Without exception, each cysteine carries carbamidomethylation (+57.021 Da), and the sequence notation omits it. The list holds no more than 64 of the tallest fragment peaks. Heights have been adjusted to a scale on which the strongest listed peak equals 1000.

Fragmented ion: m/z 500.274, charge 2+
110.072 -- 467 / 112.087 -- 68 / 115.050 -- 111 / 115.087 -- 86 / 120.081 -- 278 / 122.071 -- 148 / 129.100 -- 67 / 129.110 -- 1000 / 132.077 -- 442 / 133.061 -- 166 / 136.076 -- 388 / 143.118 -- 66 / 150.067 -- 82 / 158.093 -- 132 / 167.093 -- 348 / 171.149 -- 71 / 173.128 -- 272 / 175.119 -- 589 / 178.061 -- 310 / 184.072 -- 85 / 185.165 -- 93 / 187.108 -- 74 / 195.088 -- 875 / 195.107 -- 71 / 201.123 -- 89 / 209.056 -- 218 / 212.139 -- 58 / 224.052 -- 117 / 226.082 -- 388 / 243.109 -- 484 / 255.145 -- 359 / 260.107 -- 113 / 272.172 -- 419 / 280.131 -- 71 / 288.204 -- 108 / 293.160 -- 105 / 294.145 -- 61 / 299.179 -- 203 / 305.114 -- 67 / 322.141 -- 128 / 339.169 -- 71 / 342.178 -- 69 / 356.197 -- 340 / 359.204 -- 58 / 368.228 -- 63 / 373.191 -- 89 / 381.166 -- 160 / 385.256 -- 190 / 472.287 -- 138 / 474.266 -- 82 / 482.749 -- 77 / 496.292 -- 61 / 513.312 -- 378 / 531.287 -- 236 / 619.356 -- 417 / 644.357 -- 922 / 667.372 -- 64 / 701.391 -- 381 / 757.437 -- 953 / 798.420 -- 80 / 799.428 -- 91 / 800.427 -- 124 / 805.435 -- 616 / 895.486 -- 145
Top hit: NQLMQLPR 0.99
Molecular formula: C42H74N14O12S
Measured neutral mass: 998.533 Da
Explained peaks: 112.087 imm. R-NH3, 158.093 y_1-NH3, 175.119 y_1, 226.082 b_2-NH3, 243.109 b_2, 255.145 y_2-NH3, 272.172 y_2, 339.169 b_3-NH3, 356.197 b_3, 368.228 y_3-NH3, 373.191 QLM internal, 385.256 y_3, 496.292 y_4-NH3, 513.312 y_4, 644.357 y_5, 757.437 y_6
Probably mixed in: GHWFLSPR/2 at m/z 500.26, with 195.088 b_2, 359.204 y_3, 381.166 b_3, 472.287 y_4, 619.356 y_5, 805.435 y_6

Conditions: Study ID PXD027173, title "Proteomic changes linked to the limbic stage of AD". Source organism: Homo sapiens. The proteins underwent trypsin digestion. How were the spectra acquired? On Q Exactive HF, using HCD.